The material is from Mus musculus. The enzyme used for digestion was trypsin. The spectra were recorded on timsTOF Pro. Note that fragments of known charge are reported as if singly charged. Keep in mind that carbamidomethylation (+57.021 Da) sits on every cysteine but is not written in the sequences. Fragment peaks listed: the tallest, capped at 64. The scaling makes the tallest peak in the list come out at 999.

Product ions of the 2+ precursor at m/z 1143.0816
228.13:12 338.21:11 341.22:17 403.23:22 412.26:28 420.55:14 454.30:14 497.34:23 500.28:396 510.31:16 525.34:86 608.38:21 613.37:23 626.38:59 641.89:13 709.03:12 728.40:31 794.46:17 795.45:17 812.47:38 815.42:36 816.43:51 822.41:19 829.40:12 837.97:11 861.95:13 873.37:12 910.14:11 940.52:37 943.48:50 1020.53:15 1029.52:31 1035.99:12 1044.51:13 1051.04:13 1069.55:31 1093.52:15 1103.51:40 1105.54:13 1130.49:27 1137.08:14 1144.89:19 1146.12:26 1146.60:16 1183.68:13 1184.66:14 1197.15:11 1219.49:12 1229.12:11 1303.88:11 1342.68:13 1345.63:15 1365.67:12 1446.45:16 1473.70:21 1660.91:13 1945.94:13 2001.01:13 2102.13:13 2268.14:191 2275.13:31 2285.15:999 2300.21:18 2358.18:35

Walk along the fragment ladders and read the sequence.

The precursor's neutral mass is 2284.149 Da, given m/z 1143.0816 and charge 2+.

Here is the y series, read from the C-terminus and starting from water plus a proton (19.018):
y? 403.23: +384.21 = a gap, not read here
y? 500.28: +97.05 = P
y? 613.37: +113.09 = L/I
y? 728.40: +115.03 = D
y? 815.42: +87.02 = S
y? 943.48: +128.06 = Q
y? 1103.51: +160.03 = C(+57.02)
y? 1345.63: +242.12 = a gap that may be E + L/I, or K + N, or N + Q (this step gives no order)
y? 1473.70: +128.07 = Q
Delta mass, final y ion to intact peptide (MH+): 811.46 = a gap, not read here

b ladder, read from the N-terminal end, beginning with a proton (1.007):
b2 228.13: +227.12 = a gap that may be A + R, or L/I + N, or Q + V (this step gives no order)
b3 341.22: +113.09 = L/I
b4 454.30: +113.08 = L/I
b5 525.34: +71.04 = A
b6 626.38: +101.04 = T
b7 812.47: +186.09 = W
b8 940.52: +128.05 = Q
b9 1069.55: +129.03 = E
b11 1342.68: +273.13 = a gap that may be C(+57.02) + L/I, or S + W (this step gives no order)

From b 1069.55, y 1103.51 and the neutral mass: 113.10 = L/I

Together the steps give (227.12 Da)LLATWQELCQSDLP(384.21 Da), with each open stretch written as its mass. Mass does not tell L from I, so L stands for either.

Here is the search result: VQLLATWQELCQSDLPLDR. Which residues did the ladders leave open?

VQ accounts for the 227.12 gap (calc. 227.127).
LDR accounts for the 384.21 gap (calc. 384.212).
Whole peptide: calculated 2284.152 Da, measured 2284.149.

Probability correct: 0.99
Annotated peaks: 228.13 = b2; 341.22 = b3; 403.23 = y3; 454.30 = b4; 497.34 = a5; 500.28 = y4; 525.34 = b5; 608.38 = b6-H2O; 613.37 = y5; 626.38 = b6; 728.40 = y6; 794.46 = b7-H2O; 812.47 = b7; 815.42 = y7; 940.52 = b8; 943.48 = y8; 1029.52 = y17 2+; 1069.55 = b9; 1103.51 = y9; 1342.68 = b11; 1345.63 = y11; 1473.70 = y12; 2285.15 = parent